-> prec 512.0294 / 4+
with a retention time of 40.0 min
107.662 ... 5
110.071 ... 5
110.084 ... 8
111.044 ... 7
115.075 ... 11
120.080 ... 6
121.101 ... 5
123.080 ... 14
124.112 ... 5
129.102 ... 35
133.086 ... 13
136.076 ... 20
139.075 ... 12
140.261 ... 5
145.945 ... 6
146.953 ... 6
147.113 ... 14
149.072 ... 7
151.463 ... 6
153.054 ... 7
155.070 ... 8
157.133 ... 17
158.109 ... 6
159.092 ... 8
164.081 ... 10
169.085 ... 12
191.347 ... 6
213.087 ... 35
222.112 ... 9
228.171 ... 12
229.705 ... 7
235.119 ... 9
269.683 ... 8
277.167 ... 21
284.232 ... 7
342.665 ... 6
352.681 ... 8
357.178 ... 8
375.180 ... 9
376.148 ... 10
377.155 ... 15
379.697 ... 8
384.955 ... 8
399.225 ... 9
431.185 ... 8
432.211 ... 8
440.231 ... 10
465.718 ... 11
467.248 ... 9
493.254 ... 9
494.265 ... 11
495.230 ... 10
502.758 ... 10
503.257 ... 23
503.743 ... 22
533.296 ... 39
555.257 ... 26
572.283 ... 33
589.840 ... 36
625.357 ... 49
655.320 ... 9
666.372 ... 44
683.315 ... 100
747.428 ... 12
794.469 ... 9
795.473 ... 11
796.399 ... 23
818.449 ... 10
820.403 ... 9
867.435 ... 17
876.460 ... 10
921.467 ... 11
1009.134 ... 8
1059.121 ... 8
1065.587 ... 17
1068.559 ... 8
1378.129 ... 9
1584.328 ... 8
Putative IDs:
#1 [Delta:H(2)C(2)]-HIYDQLALGDVKPHWVK [0.80]
#2 something else [0.20]
Neutral mass: 2044.088 Da
Interpreted peaks:
147.11  y1 +K
666.37  y5
794.47  y6 +K
1065.59  y9 +GDV
533.30  y9²⁺
589.84  y10²⁺ +L
625.36  y11²⁺ +A
164.08  b1 +[Delta:H(2)C(2)]-H
277.17  b2 +I
440.23  b3 +Y
555.26  b4 +D
683.32  b5 +Q
796.40  b6 +L
867.44  b7 +A
129.10  y1-H2O
228.17  y2-H2O
876.46  y15-NH3²⁺
655.32  a5
235.12  internal-PH
357.18  internal-DQL
110.07  immonium H
136.08  immonium Y
159.09  immonium W

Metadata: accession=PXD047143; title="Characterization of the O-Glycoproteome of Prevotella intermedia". The sample derives from Prevotella intermedia ATCC 25611 = DSM 20706. The sample: strain: ATCC 25611. Digestion enzyme: trypsin. Measurements were performed with Orbitrap Fusion Lumos as the instrument.